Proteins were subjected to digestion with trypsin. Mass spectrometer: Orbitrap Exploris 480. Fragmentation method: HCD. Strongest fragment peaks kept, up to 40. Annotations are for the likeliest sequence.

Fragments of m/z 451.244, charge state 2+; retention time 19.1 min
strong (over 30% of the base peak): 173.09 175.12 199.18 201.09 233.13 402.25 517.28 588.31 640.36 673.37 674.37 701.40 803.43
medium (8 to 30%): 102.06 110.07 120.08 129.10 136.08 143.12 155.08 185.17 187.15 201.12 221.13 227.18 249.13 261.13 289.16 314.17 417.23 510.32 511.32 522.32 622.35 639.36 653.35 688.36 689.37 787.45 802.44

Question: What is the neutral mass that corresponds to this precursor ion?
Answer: Taking the proton mass 1.00728 off the m/z and then multiplying by 2 gives 900.473 Da.

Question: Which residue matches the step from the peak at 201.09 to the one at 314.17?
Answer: Gap of 113.08 observed, consistent with residue mass 113.08 for leucine or isoleucine (L/I).

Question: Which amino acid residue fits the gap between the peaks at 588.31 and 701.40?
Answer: The two peaks differ by 113.09; this matches leucine or isoleucine (L/I), residue mass 113.08.

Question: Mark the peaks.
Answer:
175.12: y1
289.16: y3
402.25: y4
517.28: y5
588.31: y6
701.40: y7
201.09: b2
314.17: b3
173.09: a2
102.06: Imm-E

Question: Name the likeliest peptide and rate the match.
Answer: AELADLGGR (prob. 0.99)